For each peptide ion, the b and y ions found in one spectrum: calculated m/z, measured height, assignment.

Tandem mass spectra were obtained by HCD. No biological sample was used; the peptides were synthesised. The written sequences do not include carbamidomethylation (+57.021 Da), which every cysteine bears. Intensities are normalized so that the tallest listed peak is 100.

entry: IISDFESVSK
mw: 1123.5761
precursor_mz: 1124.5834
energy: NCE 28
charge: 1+
peaks:
  - {mz: 227.18, intensity: 16, ann: "b2"}
  - {mz: 234.14, intensity: 25, ann: "y2"}
  - {mz: 333.21, intensity: 12, ann: "y3"}
  - {mz: 420.25, intensity: 100, ann: "y4"}
  - {mz: 429.23, intensity: 18, ann: "b4"}
  - {mz: 549.29, intensity: 41, ann: "y5"}
  - {mz: 576.30, intensity: 24, ann: "b5"}
  - {mz: 696.36, intensity: 76, ann: "y6"}
  - {mz: 705.35, intensity: 31, ann: "b6"}
  - {mz: 792.38, intensity: 38, ann: "b7"}
  - {mz: 811.38, intensity: 20, ann: "y7"}
  - {mz: 891.45, intensity: 24, ann: "b8"}
  - {mz: 898.42, intensity: 71, ann: "y8"}
  - {mz: 978.48, intensity: 11, ann: "b9"}
  - {mz: 1011.50, intensity: 15, ann: "y9"}

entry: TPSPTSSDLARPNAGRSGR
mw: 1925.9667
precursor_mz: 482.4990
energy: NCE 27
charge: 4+
peaks:
  - {mz: 199.11, intensity: 15, ann: "b2"}
  - {mz: 286.14, intensity: 5, ann: "b3"}
  - {mz: 385.55, intensity: 11, ann: "y11³⁺"}
  - {mz: 452.91, intensity: 3, ann: "y13³⁺"}
  - {mz: 481.92, intensity: 11, ann: "y14³⁺"}
  - {mz: 515.60, intensity: 18, ann: "y15³⁺"}
  - {mz: 547.95, intensity: 100, ann: "y16³⁺"}
  - {mz: 576.96, intensity: 73, ann: "y17³⁺"}
  - {mz: 577.83, intensity: 2, ann: "y11²⁺"}
  - {mz: 609.31, intensity: 7, ann: "y18³⁺"}
  - {mz: 635.34, intensity: 1, ann: "y12²⁺"}
  - {mz: 678.86, intensity: 2, ann: "y13²⁺"}
  - {mz: 722.37, intensity: 6, ann: "y14²⁺"}
  - {mz: 772.90, intensity: 6, ann: "y15²⁺"}
  - {mz: 821.42, intensity: 2, ann: "y16²⁺"}

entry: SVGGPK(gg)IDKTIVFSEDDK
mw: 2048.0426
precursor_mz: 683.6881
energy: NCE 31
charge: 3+
peaks:
  - {mz: 147.11, intensity: 9, ann: "y1"}
  - {mz: 187.11, intensity: 23, ann: "b2"}
  - {mz: 244.13, intensity: 4, ann: "b3"}
  - {mz: 262.14, intensity: 16, ann: "y2"}
  - {mz: 301.15, intensity: 3, ann: "b4"}
  - {mz: 377.17, intensity: 6, ann: "y3"}
  - {mz: 506.21, intensity: 4, ann: "y4"}
  - {mz: 549.30, intensity: 3, ann: "b10²⁺"}
  - {mz: 591.31, intensity: 3, ann: "y10²⁺"}
  - {mz: 593.24, intensity: 18, ann: "y5"}
  - {mz: 640.34, intensity: 4, ann: "b6"}
  - {mz: 740.31, intensity: 31, ann: "y6"}
  - {mz: 753.43, intensity: 2, ann: "b7"}
  - {mz: 826.43, intensity: 3, ann: "y13²⁺"}
  - {mz: 839.38, intensity: 33, ann: "y7"}
  - {mz: 868.45, intensity: 3, ann: "b8"}
  - {mz: 874.96, intensity: 20, ann: "y14²⁺"}
  - {mz: 894.46, intensity: 2, ann: "b16²⁺"}
  - {mz: 903.47, intensity: 10, ann: "y15²⁺"}
  - {mz: 931.98, intensity: 100, ann: "y16²⁺"}
  - {mz: 952.46, intensity: 9, ann: "y8"}
  - {mz: 1053.51, intensity: 7, ann: "y9"}
  - {mz: 1097.59, intensity: 2, ann: "b10"}
  - {mz: 1181.60, intensity: 3, ann: "y10"}
  - {mz: 1296.63, intensity: 5, ann: "y11"}
  - {mz: 1409.72, intensity: 2, ann: "y12"}